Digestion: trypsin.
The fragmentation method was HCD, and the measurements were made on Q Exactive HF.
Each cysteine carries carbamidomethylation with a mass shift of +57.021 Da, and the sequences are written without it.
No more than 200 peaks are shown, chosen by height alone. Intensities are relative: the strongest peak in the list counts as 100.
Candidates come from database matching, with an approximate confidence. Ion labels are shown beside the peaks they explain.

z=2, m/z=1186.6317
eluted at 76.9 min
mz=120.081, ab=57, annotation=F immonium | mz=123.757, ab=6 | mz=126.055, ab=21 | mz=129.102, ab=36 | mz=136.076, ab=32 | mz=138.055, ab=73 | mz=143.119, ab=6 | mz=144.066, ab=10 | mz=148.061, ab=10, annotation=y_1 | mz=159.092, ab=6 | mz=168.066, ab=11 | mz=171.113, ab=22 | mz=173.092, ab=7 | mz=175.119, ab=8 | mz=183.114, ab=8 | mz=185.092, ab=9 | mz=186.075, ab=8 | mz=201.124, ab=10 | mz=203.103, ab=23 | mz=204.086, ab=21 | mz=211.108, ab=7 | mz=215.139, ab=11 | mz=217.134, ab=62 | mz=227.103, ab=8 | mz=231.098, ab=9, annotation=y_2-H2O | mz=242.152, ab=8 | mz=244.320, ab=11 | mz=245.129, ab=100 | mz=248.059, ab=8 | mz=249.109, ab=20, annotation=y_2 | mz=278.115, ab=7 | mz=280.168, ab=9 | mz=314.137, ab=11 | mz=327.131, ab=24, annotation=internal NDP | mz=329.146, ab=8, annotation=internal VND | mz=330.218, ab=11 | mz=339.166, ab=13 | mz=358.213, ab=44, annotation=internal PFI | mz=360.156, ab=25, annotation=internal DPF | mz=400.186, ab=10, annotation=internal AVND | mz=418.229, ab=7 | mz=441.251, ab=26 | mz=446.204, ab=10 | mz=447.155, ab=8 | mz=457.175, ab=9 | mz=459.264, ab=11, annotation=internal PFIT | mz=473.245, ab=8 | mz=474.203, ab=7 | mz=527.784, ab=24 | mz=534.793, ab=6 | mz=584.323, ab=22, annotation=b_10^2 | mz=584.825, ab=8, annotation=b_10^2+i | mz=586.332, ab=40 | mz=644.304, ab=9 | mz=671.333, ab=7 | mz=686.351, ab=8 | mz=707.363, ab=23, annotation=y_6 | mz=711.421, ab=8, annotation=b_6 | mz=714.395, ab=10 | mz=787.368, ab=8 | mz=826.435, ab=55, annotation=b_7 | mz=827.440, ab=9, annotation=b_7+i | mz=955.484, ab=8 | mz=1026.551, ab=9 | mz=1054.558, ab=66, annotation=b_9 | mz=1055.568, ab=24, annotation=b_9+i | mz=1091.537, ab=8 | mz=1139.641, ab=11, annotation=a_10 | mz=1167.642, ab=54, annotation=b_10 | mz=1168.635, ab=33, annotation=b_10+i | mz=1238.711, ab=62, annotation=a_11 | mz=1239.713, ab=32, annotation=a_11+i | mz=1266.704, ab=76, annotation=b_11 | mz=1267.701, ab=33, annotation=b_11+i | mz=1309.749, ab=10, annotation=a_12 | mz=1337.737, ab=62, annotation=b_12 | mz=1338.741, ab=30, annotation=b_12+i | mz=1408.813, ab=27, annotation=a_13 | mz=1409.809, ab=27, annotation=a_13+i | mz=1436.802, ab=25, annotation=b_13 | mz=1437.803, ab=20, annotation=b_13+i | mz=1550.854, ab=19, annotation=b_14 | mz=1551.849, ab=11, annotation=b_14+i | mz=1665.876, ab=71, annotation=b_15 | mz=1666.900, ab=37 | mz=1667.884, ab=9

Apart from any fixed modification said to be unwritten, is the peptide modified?
Nope.

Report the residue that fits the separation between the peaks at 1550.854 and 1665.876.
The residue matching the gap of 115.022 is aspartate (D), residue mass 115.027.

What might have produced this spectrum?
VVLQRDDVELVAVNDPFITTE (probable, 90%)

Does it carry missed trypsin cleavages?
1, located after R5.